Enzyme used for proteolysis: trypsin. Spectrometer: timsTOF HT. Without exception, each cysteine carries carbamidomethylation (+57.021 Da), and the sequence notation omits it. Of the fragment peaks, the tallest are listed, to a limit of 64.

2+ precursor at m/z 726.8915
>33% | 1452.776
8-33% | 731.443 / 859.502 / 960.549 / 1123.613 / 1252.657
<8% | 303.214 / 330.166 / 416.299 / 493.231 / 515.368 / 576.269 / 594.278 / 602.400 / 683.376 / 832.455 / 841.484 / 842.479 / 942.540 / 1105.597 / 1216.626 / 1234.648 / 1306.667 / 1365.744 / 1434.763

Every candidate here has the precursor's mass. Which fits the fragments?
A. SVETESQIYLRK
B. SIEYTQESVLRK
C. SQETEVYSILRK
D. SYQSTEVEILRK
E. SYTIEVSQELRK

Answer: B
b and y ion matches: 5 for A, 15 for B, 5 for C, 5 for D and 7 for E.

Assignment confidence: 0.99
Ion assignments: 1452.78 is precursor | 1252.66 is y10 | 960.55 is y8 | 1123.61 is y9 | 859.50 is y7 | 731.44 is y6 | 602.40 is y5 | 1234.65 is y10-H2O | 330.17 is b3 | 1365.74 is y11 | 416.30 is y3 | 1105.60 is y9-H2O | 594.28 is b5 | 515.37 is y4 | 842.48 is y7-NH3 | 841.48 is y7-H2O | 942.54 is y8-H2O | 683.38 is y11 2+ | 303.21 is y2 | 1306.67 is b11 | 493.23 is b4 | 576.27 is b5-H2O